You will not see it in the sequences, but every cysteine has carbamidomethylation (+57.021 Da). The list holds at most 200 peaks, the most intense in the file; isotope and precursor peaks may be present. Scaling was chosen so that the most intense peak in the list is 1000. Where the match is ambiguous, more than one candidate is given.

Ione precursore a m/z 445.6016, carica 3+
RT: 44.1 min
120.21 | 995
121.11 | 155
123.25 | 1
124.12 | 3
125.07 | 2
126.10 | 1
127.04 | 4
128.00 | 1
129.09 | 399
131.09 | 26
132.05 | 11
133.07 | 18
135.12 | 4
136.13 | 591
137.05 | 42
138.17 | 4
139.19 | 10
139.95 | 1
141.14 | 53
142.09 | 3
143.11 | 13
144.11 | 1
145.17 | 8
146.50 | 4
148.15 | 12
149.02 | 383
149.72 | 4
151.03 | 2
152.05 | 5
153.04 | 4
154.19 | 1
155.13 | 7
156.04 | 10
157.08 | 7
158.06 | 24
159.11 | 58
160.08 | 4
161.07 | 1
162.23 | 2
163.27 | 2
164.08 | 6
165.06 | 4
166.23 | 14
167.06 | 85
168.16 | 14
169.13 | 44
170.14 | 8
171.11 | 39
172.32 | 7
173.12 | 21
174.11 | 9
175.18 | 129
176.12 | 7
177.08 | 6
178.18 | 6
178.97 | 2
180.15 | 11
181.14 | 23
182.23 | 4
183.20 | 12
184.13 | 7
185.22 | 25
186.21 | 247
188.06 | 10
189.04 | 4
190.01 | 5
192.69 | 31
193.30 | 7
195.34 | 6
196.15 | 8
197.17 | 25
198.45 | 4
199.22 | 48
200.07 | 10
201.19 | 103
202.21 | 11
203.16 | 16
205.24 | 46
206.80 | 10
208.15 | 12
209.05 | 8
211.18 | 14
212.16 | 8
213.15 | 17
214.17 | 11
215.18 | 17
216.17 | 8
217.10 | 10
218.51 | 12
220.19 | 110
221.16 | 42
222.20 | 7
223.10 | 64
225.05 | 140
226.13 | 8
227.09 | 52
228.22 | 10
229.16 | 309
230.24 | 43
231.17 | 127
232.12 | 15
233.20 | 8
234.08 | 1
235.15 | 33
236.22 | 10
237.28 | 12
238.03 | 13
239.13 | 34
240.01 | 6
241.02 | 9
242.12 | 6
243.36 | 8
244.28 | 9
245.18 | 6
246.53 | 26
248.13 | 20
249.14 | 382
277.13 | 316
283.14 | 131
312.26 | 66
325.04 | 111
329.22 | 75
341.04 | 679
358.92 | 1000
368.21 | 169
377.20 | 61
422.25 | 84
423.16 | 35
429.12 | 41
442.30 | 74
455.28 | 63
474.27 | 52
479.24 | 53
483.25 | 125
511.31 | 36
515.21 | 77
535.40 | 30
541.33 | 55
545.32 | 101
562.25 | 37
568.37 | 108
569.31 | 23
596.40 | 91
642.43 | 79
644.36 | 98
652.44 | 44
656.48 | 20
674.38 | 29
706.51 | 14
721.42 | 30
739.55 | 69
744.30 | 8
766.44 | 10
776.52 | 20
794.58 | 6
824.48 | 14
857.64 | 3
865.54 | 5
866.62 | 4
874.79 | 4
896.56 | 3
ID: GRTPALPTVLGPR
Est. probability: 0.90
Other contenders: none found
Modifications: none; Elemental formula: C59H103N19O16; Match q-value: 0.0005; Observed mass: 1333.783 Da
Matched peaks:
y1 +R 175.18
y3 +GP 329.22
y4 +L 442.30
y5 +V 541.33
y6 +T 642.43
y7 +P 739.55
b5 483.25
b6 +L 596.40
b2-17 197.17
a2 186.21

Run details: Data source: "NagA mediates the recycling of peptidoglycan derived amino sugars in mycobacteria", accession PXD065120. Biological source: Mycolicibacterium smegmatis. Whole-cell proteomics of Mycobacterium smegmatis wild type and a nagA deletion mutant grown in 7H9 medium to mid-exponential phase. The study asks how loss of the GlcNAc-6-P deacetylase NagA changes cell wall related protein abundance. Sample conditions: material: whole cells; medium: Middlebrook 7H9; time: mid-exponential phase (OD600 0.8); genotype: wild type. The sample was digested using trypsin. Which instrument? Orbitrap Fusion. Fragment m/z values are accurate only to about 0.5.